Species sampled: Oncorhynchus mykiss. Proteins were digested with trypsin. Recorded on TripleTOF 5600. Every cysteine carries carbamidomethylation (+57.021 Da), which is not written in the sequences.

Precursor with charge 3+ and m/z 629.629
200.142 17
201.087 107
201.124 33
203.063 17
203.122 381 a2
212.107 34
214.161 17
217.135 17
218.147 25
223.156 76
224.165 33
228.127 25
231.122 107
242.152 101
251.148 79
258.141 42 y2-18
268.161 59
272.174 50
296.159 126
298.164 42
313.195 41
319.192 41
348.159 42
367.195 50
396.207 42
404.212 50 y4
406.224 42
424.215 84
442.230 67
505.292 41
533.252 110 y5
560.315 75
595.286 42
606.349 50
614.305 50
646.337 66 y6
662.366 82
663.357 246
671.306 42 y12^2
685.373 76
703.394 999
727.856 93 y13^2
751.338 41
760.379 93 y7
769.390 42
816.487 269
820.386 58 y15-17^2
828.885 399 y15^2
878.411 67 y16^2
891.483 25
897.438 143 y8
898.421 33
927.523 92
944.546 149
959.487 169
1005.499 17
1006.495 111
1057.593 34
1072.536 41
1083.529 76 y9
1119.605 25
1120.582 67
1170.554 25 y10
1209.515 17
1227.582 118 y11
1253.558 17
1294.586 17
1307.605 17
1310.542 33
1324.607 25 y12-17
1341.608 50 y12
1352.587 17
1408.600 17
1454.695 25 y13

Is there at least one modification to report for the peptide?
No, none.

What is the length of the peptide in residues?
17 residues in total.

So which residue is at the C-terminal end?
Lysine (K)

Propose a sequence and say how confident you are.
MVSDINGSWHNLEGAEK [0.99]

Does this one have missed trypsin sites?
Missed cleavages: none.